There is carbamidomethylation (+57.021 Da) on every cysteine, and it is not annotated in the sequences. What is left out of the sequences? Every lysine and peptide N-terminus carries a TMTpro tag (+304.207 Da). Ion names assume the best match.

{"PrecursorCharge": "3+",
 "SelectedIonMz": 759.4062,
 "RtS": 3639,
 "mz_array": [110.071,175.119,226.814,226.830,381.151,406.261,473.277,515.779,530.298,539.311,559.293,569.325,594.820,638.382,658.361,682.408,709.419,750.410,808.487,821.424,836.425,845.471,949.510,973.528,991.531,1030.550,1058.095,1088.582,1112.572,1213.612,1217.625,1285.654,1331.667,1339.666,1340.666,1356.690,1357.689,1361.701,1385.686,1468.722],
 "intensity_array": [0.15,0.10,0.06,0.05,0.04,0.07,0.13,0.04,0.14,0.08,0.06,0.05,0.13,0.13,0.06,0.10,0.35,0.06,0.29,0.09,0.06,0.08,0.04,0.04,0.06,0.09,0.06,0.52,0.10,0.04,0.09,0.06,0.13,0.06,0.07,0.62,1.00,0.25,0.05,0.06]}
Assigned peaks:
mz,ion
175.119,y1 +R
559.293,y5
658.361,y6 +V
821.424,y7 +Y
991.531,y9 +GL
1088.582,y10 +P
1217.625,y11 +Q[Deamidated]
1331.667,y12 +N
1468.722,y13 +H
539.311,b2 +SF
638.382,b3 +V
709.419,b4 +A
808.487,b5 +V
473.277,b6++ +H
530.298,b7++ +N
594.820,b8++ +Q[Deamidated]
381.151,internal HNQ[Deamidated]
110.071,Imm-H
Proposed peptide: SFVAVHNQ[Deamidated]PGLYVGQQAR [0.99]
Mods: deamidation on Q8
Calculated mass: 2275.2034 Da
Error: -2.9 ppm
Matched intensity: 46%
Bond coverage: 12 of 17
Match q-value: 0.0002
Neutral mass: 2275.197 Da

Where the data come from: The sample was digested using trypsin. Note that the instrument was Orbitrap Fusion Lumos.